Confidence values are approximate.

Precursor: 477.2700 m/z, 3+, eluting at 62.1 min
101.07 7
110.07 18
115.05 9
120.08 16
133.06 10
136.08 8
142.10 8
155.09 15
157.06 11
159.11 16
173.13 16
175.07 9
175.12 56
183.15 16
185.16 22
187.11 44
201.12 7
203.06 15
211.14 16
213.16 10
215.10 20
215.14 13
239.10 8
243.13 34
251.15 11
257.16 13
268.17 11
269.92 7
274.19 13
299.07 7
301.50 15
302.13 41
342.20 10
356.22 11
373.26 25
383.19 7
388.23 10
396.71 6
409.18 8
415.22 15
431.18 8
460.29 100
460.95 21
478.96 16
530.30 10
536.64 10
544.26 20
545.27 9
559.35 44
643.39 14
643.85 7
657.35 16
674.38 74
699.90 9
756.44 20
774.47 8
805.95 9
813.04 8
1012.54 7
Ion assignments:
175.12  y1
274.19  y2
373.26  y3
460.29  y4
559.35  y5
674.38  y6
203.06  b2
302.13  b3
415.22  b4
544.26  b5
657.35  b6
257.16  y2-NH3
175.07  a2
159.11  internal VS-CO
185.16  internal VL-CO
187.11  internal VS
213.16  internal VL
215.10  internal DV
215.14  internal LE-CO
243.13  internal LE
342.20  internal VLE
356.22  internal LEL
Assignment: SDVLELVDVSVVR
Est. probability: 99%
Alternatives: nothing close
Formula: C62H108N16O22
Calculated monoisotopic mass: 1428.7824 Da
Precursor mass error: +4.0 ppm
Share of listed intensity explained: 61%
Protein's organism: Streptomyces peucetius
Order not fixed by the main ion series: S1-D2

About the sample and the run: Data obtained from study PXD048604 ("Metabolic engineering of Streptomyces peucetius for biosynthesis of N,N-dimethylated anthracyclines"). The sample was prepared from Streptomyces peucetius subsp. caesius. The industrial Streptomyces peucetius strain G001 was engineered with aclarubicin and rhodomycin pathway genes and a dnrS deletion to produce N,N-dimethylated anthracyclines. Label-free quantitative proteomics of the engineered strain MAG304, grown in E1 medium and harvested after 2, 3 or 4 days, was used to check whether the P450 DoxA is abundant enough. The protease here was trypsin. The measurements used Q Exactive HF as the mass spectrometer and HCD for fragmentation.